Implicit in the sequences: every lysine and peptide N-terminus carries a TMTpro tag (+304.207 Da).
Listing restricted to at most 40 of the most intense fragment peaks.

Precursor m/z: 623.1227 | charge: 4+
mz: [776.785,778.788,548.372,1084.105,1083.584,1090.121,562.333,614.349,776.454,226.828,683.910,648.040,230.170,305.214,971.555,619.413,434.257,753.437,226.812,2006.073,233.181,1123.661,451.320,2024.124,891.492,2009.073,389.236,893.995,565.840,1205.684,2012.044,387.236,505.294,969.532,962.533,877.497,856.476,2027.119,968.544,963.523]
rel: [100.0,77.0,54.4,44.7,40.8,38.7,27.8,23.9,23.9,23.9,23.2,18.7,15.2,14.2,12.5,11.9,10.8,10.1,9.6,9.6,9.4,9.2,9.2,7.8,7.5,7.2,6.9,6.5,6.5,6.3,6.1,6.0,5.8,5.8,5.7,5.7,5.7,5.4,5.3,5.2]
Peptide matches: {"EAKADGKEEAPK": "99%"}
Chemical formula: C85[13C]28H189N19[15N]8O33; Precursor mass error: -1.1 ppm; Bond coverage: 7 of 11; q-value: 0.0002; Organism: Bdellovibrio bacteriovorus; Observed mass: 2488.462 Da; Stretches of unproven order: K3-D5, G6-K7
Marked peaks: 548.372 [y2] | 562.333 [b5^2] | 683.910 [y7^2] | 648.040 [b10^3] | 305.214 [cleaved tag] | 971.555 [b10^2] | 619.413 [y3] | 434.257 [b1] | 1123.661 [b5] | 451.320 [y1] | 505.294 [b2] | 877.497 [y5]

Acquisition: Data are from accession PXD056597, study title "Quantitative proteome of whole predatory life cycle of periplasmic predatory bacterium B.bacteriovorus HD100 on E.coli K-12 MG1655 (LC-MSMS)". Taxonomy: Bdellovibrio bacteriovorus HD100. Conditions of this sample: strain: HD100 and K-12 MG1655; material: cell pellet; genotype: wild type; medium: Ca/HEPES buffer. The protease used was trypsin. What were the spectra measured on? Orbitrap Fusion Lumos.